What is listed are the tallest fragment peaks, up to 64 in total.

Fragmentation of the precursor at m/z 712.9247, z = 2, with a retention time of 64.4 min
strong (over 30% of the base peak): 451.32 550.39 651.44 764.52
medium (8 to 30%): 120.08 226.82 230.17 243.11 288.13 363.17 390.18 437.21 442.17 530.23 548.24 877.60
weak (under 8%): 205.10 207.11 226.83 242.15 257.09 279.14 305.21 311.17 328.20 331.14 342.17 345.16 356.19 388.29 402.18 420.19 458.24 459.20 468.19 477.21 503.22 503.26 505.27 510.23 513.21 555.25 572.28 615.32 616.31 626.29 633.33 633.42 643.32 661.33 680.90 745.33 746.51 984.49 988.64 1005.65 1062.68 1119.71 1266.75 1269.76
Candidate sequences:
- ASFGGQIITVK[TMTpro]: confident
Chemical formula: C59[13C]7H110N14[15N]2O18
Calculated monoisotopic mass: 1423.8360 Da
Bonds covered: 8 of 10
Observed mass: 1423.835 Da
Assigned peaks: 651.44 [y3], 764.52 [y4], 451.32 [y1], 550.39 [y2], 877.60 [y5], 243.11 [int. GGQ], 530.23 [b6-H2O], 548.24 [b6], 390.18 [int. FGGQ], 120.08 [immonium F], 288.13 [b3-H2O], 363.17 [b4], 661.33 [b7], 356.19 [int. GGQI], 643.32 [b7-H2O], 305.21 [intact tag], 746.51 [y4-H2O], 345.16 [b4-H2O], 420.19 [b5], 633.33 [a7], 205.10 [int. FG], 402.18 [b5-H2O], 242.15 [int. QI], 633.42 [y3-H2O], 1062.68 [y7], 1119.71 [y8], 988.64 [y6-NH3], 1005.65 [y6]

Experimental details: The protease used was trypsin. MS used: Orbitrap Fusion Lumos.